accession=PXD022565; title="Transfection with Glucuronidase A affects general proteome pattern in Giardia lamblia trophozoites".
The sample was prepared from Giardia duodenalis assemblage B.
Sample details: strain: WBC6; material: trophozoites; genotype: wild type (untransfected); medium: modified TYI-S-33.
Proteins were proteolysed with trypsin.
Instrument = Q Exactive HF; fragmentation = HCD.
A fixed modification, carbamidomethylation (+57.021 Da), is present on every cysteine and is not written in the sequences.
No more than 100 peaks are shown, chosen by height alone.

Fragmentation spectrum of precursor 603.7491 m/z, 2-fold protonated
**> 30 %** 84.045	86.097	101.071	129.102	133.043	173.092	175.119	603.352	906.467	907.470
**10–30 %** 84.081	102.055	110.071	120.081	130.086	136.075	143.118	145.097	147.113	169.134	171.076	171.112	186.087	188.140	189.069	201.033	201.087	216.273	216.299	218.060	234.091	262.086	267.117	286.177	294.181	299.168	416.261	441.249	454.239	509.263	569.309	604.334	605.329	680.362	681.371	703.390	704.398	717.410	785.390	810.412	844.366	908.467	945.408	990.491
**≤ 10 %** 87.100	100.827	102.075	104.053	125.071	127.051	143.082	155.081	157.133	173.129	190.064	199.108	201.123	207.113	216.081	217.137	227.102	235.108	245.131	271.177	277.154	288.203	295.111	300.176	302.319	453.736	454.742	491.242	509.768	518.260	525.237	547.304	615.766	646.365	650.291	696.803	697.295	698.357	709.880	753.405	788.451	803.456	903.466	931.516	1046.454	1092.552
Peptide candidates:
1. CTCSEGAFFK | 0.99
Mods: only the fixed ones | Elemental formula: C51H75N13O17S2 | Precursor error: -0.7 ppm | Bond coverage: 8 of 9 | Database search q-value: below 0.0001 | Neutral mass: 1205.484 Da
Peak assignments:
y1 +K: 147.113
y2 +F: 294.181
y3 +F: 441.249
y5 +GA: 569.309
y6 +E: 698.357
y7 +S: 785.390
y8 +C: 945.408
y9 +T: 1046.454
b2 +CT: 262.086
y1-H2O: 129.102
y1-NH3: 130.086
y2-NH3: 277.154
a1: 133.043
a2: 234.091
immonium E-H2O: 84.045
immonium K-NH3: 84.081
immonium E: 102.055
immonium F: 120.081